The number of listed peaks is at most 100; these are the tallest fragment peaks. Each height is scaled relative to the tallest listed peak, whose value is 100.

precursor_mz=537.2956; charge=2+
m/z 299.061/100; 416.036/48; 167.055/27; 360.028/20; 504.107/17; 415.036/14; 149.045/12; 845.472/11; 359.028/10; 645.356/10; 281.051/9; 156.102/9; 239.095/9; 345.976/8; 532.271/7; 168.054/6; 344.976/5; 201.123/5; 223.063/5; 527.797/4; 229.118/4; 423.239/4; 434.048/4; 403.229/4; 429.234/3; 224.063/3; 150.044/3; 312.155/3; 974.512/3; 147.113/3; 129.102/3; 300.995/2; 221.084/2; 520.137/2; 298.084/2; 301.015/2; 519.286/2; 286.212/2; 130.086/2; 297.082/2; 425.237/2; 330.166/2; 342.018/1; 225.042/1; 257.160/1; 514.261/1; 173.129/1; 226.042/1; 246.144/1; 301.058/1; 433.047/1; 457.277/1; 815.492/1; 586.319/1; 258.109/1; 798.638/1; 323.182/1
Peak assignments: y1 (147.113); y4 (403.229); y5 (532.271); y6 (645.356); y6++ (323.182); y7 (845.472); y7++ (423.239); y8 (974.512); b2 (229.118); b3 (429.234); y1-H2O (129.102); y1-NH3 (130.086); y2-H2O (257.160); y5-H2O (514.261); a2 (201.123)
Proposed sequence: VEK[+72.0211]IEGAQK
Confidence: tentative, 40%

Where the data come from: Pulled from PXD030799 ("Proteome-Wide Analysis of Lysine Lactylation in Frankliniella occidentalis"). The sample under study is from Frankliniella sp. BIOUG14947-G11. Conditions of this sample: material: whole insect; extract: anti-lactyllysine immunoaffinity enrichment. The enzyme used for digestion was trypsin. The fragmentation method was HCD, and the measurements were made on Q Exactive HF.